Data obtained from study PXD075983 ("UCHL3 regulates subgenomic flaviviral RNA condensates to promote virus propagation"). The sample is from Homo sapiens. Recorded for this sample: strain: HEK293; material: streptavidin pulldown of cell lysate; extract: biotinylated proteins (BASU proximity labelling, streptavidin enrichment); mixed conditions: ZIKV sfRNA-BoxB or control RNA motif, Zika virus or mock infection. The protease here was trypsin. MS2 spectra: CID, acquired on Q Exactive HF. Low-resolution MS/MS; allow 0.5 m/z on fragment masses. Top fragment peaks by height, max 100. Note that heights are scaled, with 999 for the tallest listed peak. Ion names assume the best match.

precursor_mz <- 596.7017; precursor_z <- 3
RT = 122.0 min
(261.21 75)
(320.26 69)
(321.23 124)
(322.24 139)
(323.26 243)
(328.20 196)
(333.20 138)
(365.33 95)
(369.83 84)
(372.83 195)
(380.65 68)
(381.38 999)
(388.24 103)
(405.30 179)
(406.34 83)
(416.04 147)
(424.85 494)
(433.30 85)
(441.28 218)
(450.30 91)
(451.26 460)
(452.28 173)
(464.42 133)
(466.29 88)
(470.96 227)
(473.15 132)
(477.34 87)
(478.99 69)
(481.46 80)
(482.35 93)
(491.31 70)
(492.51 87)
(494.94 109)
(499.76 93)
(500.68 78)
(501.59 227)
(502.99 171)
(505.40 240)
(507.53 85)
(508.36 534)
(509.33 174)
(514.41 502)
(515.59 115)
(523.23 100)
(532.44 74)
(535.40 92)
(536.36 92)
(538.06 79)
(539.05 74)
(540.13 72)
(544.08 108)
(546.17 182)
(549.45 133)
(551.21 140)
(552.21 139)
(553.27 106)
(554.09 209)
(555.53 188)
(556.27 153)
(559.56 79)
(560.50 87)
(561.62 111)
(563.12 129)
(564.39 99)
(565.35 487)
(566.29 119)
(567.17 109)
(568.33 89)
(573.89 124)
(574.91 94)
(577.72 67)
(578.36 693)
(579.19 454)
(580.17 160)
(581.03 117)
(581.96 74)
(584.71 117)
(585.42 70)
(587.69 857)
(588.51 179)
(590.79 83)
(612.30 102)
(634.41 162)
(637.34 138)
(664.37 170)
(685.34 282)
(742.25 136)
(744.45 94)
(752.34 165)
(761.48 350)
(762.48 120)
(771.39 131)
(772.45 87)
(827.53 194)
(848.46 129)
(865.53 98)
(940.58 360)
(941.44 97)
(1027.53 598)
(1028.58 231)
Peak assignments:
451.26 → y1
565.35 → y2
761.48 → y4
381.38 → y4^2
848.46 → y5
424.85 → y5^2
481.46 → y6^2
827.53 → b4
940.58 → b5
470.96 → b5^2
1027.53 → b6
514.41 → b6^2
433.30 → y1-18
744.45 → y4-17
563.12 → y7^2 or b7^2
664.37 → y3 or b3
452.28 → y1 M+1
566.29 → y2 M+1
762.48 → y4 M+1
941.44 → b5 M+1
1028.58 → b6 M+1
Match: [TMTpro]-VLFYISPVNK[TMTpro]
Confidence in the match: confident, 99%
Alternatives: nothing close
Chemical formula: C74[13C]14H140N14[15N]4O20 | Calculated mass: 1787.0842 Da | Cleavages seen: 5 of 9 | Protein match: Late secretory pathway protein AVL9 homolog (AVL9, Q8NBF6) | Location: 204-213 | Precursor neutral mass: 1787.083 Da